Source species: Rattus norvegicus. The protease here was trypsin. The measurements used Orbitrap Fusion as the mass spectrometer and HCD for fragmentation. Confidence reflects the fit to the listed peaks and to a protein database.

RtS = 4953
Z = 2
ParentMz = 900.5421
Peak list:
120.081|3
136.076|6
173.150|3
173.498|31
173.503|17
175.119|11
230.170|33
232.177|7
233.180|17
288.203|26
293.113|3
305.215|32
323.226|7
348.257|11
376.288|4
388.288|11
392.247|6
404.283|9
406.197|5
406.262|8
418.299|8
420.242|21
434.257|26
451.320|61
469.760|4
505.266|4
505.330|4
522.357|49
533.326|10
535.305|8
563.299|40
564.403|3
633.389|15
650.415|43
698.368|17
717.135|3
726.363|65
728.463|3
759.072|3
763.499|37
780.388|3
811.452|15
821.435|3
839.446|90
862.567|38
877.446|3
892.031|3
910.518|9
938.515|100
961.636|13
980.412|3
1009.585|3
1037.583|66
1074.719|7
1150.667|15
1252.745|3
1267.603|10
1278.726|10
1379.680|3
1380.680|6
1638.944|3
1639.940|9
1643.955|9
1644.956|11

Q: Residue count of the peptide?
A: It has 10 residues.

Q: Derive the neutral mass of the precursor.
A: Neutral mass = 2 × (m/z − 1.00728) = 1799.070 Da.

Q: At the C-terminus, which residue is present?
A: Lysine, written K.

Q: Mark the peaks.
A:
y1 451.32
y2 522.36
y3 650.42
y4 763.50
y5 862.57
y6 961.64
y7 1074.72
b1 434.26
b2 563.30
b3 726.36
b4 839.45
b5 938.52
b6 1037.58
b7 1150.67
b8 1278.73
y2-NH3 505.33
y3-NH3 633.39
b4-H2O 821.44
a1 406.26
a2 535.31
a3 698.37
a4 811.45
a5 910.52
a6 1009.59
prec-NH3^2 892.03
internal-EY 293.11
internal-EYL 406.20
internal-EYLV 505.27
Imm-Y 136.08
tag ion 305.22

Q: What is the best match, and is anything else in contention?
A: (tmtpro)-EEYLVVIQAK(tmtpro)
Confidence: 99%

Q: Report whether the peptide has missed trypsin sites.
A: Zero missed sites.

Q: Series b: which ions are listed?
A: b1, b2, b3, b4, b5, b6, b7 and b8.

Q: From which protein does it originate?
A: Cadherin-8 (Cdh8, O54800), residues 238 to 247.

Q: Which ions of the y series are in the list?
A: y1, y2, y3, y4, y5, y6 and y7.